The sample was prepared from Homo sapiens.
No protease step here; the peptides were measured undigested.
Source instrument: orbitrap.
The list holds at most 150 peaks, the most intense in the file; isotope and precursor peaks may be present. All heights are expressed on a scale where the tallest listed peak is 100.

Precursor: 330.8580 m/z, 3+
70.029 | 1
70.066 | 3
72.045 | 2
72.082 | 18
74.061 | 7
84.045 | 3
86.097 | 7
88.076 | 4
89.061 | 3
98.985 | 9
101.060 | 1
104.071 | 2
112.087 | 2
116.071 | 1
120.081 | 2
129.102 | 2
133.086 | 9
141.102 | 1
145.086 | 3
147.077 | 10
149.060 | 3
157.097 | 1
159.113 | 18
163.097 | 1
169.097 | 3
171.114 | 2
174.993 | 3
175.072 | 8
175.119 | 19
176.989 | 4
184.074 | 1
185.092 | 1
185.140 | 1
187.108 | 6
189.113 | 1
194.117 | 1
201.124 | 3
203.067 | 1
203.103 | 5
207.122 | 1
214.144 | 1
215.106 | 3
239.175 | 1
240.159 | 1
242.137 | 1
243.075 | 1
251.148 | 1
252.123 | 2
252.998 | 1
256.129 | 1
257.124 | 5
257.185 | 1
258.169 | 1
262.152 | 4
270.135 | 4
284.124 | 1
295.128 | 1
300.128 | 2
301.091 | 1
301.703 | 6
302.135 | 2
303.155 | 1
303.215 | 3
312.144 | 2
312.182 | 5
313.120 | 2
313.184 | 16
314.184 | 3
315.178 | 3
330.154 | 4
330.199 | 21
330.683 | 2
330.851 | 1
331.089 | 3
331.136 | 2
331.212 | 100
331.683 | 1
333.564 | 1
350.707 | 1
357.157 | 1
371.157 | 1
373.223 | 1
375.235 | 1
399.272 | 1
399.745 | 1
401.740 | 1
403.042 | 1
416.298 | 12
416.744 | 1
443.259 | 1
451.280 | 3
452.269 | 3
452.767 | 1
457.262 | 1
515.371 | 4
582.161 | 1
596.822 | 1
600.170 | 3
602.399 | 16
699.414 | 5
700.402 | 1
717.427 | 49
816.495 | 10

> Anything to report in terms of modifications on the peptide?
Nope.

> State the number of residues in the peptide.
9 residues long.

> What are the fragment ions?
717.427 y6+, 175.119 y1+, 159.113 internal SV-CO, 72.082 immonium V, 602.399 y5+, 416.298 y3+, 816.495 y7+, 147.077 a2+, 175.072 b2+, 86.097 immonium L/I, 187.108 internal SV, 301.703 y5++, 699.414 y6-H2O+, 515.371 y4+, 303.215 y2+, 452.269 y8++, 169.097 internal SV-H2O, 302.135 internal SVD, 112.087 immonium R-NH3, 284.124 internal SVD-H2O, 203.067 internal DS, 256.129 b3-H2O+, 700.402 y6-NH3+, 399.745 y7-H2O++, 399.272 y3-NH3+, 371.157 b4-H2O+, 452.767 y8++ iso1, 443.259 y8-H2O++, 350.707 y6-NH3++

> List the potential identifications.
SSVDSVLKR
Confidence: 0.99

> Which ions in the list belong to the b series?
b2.

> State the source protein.
Nck-associated protein 1 (NCKAP1, Q9Y2A7), residues 898 to 906.

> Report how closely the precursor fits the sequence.
The m/z calculates to 330.8575, so the error is +1.6 ppm.

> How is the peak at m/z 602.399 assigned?
m/z 602.399 is y5+: the last 5 residues (SVLKR), charge 1+.